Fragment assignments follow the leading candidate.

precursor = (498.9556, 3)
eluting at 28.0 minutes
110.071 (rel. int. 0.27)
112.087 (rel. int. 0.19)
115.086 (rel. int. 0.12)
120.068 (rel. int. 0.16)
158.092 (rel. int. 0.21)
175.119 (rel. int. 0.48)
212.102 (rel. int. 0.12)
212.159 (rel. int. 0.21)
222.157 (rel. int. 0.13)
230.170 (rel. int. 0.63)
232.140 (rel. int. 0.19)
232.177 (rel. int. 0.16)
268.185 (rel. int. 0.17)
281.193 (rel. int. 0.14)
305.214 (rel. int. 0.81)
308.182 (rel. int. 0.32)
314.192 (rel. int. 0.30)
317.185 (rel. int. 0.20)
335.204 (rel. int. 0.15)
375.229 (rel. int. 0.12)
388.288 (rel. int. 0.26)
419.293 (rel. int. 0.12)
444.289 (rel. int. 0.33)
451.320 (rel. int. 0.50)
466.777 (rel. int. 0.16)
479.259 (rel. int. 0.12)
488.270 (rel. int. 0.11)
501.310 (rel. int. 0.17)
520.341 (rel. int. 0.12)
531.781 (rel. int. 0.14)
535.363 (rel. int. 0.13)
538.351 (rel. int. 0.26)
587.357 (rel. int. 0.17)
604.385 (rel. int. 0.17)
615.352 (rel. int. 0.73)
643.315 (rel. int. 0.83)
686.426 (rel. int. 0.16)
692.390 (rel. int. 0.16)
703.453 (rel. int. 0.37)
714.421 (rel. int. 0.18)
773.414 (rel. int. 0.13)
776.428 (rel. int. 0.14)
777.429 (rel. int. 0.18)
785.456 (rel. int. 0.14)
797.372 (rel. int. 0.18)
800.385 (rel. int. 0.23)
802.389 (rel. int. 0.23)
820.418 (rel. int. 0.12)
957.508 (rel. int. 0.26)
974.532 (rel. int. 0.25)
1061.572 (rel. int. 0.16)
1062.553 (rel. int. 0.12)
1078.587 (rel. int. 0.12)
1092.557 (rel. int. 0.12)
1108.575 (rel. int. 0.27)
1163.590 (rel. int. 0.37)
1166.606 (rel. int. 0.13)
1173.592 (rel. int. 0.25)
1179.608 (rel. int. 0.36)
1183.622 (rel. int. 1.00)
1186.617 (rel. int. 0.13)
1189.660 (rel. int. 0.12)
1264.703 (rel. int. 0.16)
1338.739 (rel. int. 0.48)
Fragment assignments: 451.32 y1 +K[TMTpro], 538.35 y2 +S, 615.35 b3 +[TMTpro]-RGN[Ammonia-loss], 308.18 b3^2, 714.42 b4 +V, 785.46 b5 +A, 957.51 b7 +GD, 479.26 b7^2, 520.34 y2-H2O, 692.39 y4-H2O, 501.31 b2-NH3, 587.36 a3, 686.43 a4, 112.09 imm. R-NH3, 305.21 cleaved tag
Sequence: [TMTpro]-RGN[Ammonia-loss]VAGDSK[TMTpro]
Assignment confidence: possible
Close rivals: nothing close
Measured neutral mass: 1493.845 Da

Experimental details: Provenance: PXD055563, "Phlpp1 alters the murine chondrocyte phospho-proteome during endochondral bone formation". The sample is from Mus musculus. Experimental condition: material: chondrocytes; extract: total protein (unenriched); fraction: 04. Protein cleavage by trypsin. Measured on Orbitrap Fusion Lumos.